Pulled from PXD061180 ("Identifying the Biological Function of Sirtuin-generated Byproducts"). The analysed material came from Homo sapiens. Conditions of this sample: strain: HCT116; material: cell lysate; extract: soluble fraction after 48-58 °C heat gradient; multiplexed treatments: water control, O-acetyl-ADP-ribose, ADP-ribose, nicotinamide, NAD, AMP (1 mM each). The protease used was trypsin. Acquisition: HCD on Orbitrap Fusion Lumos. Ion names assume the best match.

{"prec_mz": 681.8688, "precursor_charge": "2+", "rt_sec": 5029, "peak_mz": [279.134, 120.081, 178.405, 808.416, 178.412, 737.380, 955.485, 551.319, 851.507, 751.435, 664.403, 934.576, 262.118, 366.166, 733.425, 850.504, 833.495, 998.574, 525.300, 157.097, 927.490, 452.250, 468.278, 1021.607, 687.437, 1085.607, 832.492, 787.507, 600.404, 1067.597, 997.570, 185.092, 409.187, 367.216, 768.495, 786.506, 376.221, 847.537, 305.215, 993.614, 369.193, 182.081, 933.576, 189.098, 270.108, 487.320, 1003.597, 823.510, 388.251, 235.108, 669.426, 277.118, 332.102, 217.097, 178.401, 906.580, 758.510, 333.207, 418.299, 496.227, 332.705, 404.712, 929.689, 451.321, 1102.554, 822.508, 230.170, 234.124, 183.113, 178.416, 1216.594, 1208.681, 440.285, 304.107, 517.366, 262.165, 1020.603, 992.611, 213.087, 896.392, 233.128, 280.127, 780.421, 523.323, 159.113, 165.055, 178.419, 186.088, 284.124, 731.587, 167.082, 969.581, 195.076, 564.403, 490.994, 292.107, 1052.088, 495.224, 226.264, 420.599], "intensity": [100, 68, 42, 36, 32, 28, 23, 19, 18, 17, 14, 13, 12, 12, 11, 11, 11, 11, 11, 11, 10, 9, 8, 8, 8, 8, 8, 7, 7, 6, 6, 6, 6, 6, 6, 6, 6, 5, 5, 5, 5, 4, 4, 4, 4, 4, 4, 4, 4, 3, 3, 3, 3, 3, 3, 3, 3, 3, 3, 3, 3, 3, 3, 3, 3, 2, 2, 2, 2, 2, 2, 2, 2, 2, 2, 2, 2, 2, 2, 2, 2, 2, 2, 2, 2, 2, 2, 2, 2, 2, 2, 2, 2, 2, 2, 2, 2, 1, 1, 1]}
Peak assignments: 120.081: imm. F; 182.081: y_1; 279.134: y_2; 305.215: tag ion; 366.166: y_3; 452.250: b_1; 487.320: b_2-CH4SO; 495.224: y_4-H2O; 523.323: a_2; 551.319: b_2; 600.404: b_3-CH4SO; 664.403: b_3; 687.437: b_4-CH4SO; 733.425: b_4-H2O; 751.435: b_4; 786.506: b_5-CH4SO; 822.508: a_5; 832.492: b_5-H2O; 850.504: b_5; 933.576: b_6-CH4SO; 969.581: a_6; 997.570: b_6; 1020.603: b_7-CH4SO
Best hit: (+304.21)-M(+15.99)VLSVFSPY, firm
Modified residues: a TMTpro tag on the N-terminus and oxidation on M1; Molecular formula: C58[13C]7H100N10[15N]2O17S; Calculated monoisotopic mass: 1361.7226 Da; Precursor error: +0.4 ppm; Bond coverage: 8 of 8; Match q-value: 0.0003; From protein: Intermembrane lipid transfer protein VPS13C (VPS13C, Q709C8); Species: Homo sapiens; Neutral mass: 1361.723 Da; Termini: one end was not made by the enzyme